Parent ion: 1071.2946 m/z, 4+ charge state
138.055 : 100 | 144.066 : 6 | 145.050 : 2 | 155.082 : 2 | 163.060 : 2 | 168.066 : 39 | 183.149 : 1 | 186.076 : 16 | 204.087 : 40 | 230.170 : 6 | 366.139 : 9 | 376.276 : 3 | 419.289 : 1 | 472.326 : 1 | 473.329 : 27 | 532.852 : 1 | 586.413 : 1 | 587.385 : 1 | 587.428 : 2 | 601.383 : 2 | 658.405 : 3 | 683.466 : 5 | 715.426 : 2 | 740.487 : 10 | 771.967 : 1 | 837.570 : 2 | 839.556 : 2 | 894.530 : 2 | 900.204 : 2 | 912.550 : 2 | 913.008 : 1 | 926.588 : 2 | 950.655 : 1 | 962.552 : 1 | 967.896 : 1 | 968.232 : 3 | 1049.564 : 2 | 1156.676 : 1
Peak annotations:
376.276	y1
473.329	y2
586.413	y3
683.466	y4
740.487	y5
839.556	y6
926.588	y7
1156.676	y9
587.428	b1
837.570	b3
419.289	b3^2
950.655	b4
532.852	b5^2
601.383	b6^2
658.405	b7^2
715.426	b8^2
771.967	b9^2
138.055	HexNAc fragment
144.066	HexNAc fragment
168.066	HexNAc-2H2O
186.076	HexNAc-H2O
204.087	HexNAc
366.139	HexHexNAc
900.204	Y0^3
967.896	Y1^3
155.082	internal GP
230.170	cleaved tag
968.232	Y1^3 13C
Interpretation: (tmt)-K(tmt)LHINHNN(HexNAc3Hex6)LTESVGPLPK(tmt) isolated at M+2
ID confidence: 0.90
Modified residues: a TMT 6/10/11-plex tag on the N-terminus, a TMT 6/10/11-plex tag on K1, an N-glycan of composition HexNAc3Hex6 on N8 and a TMT 6/10/11-plex tag on K18; Elemental formula: C173[13C]12H306N33[15N]3O77; Monoisotopic mass: 4279.1449 Da; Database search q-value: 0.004; Source protein: Lumican (LUM, P51884); Location: 120-137; Species: Homo sapiens; Measured neutral mass: 4281.149 Da (M+2 peak)

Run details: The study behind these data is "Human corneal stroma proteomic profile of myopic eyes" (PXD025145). Organism of origin: Homo sapiens. Cross-sectional case-control study comparing the corneal stroma proteome of eyes with low versus high myopia, using lenticules removed during small incision lenticule extraction surgery. Nine eyes per group were pooled into three mixtures per group, labelled with TMT and analysed together in one multiplex split into fractions; key proteins were validated by PRM. Sample conditions: run type: fraction series; material: corneal stroma tissue (surgical lenticule); clinical group: myopia; tmt channels: low myopia (3 pools) and high myopia (3 pools); fraction: fraction 14. The proteins underwent trypsin digestion. Run on Q Exactive, fragmented with HCD.